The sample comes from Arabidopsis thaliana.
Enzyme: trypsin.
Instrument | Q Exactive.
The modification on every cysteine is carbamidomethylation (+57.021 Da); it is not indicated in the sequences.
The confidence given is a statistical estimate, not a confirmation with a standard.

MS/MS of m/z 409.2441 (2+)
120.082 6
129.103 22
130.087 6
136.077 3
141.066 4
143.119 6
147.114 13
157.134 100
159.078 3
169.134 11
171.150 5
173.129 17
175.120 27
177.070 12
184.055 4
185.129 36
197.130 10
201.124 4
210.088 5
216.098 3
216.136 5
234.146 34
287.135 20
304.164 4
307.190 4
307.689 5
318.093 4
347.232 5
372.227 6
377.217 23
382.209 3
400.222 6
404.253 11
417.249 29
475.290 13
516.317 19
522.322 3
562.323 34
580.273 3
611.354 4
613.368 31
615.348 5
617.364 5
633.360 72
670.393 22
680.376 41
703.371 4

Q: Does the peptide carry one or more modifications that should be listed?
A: No, there is none to report.

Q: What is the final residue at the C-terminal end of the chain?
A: K, lysine.

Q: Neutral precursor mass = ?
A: That works out to 816.474 Da: (m/z − 1.00728) × 2.

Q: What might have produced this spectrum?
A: ALASAGISK 99%

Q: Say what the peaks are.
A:
129.103: y1-H2O
130.087: y1-NH3
141.066: AS-H2O internal
147.114: y1
157.134: a2
159.078: AS internal
173.129: IS-CO internal
185.129: b2
201.124: IS internal
216.098: SAG internal
216.136: y2-H2O
234.146: y2
287.135: ASAG internal
347.232: y3
404.253: y4
475.290: y5
562.323: y6
615.348: y7-H2O
633.360: y7

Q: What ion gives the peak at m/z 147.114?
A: Ion y1 is the peak at m/z 147.114: the last residue (K), charge 1+.